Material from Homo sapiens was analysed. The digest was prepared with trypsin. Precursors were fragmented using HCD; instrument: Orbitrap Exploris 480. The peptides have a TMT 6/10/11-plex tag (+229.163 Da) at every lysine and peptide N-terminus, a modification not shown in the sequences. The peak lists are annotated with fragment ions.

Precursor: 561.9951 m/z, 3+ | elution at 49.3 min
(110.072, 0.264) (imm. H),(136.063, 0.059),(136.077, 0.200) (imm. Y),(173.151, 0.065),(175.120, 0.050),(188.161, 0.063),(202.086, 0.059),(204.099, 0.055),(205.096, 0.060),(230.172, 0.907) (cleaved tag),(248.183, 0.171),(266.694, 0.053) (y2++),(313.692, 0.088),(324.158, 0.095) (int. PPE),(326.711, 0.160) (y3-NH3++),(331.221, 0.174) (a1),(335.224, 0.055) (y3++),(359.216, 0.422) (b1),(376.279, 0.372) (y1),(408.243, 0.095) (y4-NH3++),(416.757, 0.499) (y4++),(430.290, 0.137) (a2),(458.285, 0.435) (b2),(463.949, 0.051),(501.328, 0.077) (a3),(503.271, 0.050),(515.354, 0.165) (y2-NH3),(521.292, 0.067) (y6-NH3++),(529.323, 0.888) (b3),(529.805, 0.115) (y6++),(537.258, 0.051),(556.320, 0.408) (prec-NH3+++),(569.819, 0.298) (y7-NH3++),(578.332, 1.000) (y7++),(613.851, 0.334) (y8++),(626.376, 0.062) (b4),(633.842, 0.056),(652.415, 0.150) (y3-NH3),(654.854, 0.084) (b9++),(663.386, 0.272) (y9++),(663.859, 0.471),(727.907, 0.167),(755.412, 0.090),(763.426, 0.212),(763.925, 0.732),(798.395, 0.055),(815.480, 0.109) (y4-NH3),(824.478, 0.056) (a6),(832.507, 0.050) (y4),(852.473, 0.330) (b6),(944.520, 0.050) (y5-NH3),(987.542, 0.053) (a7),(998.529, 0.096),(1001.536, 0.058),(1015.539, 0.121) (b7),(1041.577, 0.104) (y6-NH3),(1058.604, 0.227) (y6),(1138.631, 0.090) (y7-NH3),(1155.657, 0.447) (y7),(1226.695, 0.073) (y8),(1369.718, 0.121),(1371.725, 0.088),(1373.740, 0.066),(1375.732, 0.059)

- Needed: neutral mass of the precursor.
  From (m/z − 1.00728) × 3 we get 1682.963 Da.

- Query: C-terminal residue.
  K, lysine.

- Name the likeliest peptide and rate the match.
  - EVAPPEYHRK, firm

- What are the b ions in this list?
  b1, b2, b3, b4, b6, b7 and b9.

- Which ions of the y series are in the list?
  y1, y2, y3, y4, y6, y7, y8 and y9.

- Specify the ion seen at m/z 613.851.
  Ion: y8++. m/z: 613.851. Corresponds to the last 8 residues (APPEYHRK), charge 2+.